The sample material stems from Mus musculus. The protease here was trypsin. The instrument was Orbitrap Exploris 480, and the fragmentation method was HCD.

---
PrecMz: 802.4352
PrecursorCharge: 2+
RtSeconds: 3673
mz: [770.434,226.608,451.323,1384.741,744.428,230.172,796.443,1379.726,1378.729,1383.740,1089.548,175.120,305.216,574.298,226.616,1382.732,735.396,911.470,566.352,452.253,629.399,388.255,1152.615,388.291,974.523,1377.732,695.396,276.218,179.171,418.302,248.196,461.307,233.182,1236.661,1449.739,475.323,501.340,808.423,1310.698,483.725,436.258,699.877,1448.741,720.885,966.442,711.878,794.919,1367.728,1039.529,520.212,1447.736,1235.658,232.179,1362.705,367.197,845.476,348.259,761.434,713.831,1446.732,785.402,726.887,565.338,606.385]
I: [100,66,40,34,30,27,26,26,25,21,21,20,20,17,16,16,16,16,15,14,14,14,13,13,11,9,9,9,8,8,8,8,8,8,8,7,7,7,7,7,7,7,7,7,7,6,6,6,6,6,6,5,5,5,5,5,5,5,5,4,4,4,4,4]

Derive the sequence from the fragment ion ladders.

Given a precursor m/z of 802.4352 and a charge of 2+, the neutral mass equals 1602.856 Da.

Here is the y series, read from the C-terminus and starting from water plus a proton (19.018):
y1 451.323: +432.305 = K(+304.21)
y2 566.352: +115.029 = D
y3 695.396: +129.044 = E
y4 796.443: +101.047 = T
y5 911.470: +115.027 = D
y6 1039.529: +128.059 = Q
y7 1152.615: +113.086 = L/I
Taking the last y ion from MH+ leaves 451.25 = M(+15.99) with the terminal +304.21

b series, read from the N-terminus, beginning at a proton (1.007):
b1 452.253: +451.246 = M(+15.99) with the terminal +304.21
b2 565.338: +113.085 = L/I
b4 808.423: +243.085 = a gap consistent with D + Q, or E + N, or G + W

Match: [TMTpro]-M[Oxidation]LQDTEDK[TMTpro], calculated mass 1602.842 Da. Telling L from I takes more than these masses.

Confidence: confident, 99%
Ions assigned: whole tag at 305.22, y1 at 451.32, b1 at 452.25, b2-CH4SO at 501.34, b2 at 565.34, y2 at 566.35, b3-CH4SO at 629.40, y3 at 695.40, b4-CH4SO at 744.43, precursor-CH4SO++ at 770.43, y4 at 796.44, b4 at 808.42, b5-CH4SO at 845.48, y5 at 911.47, b6-CH4SO at 974.52, y6 at 1039.53, b7-CH4SO at 1089.55, y7 at 1152.62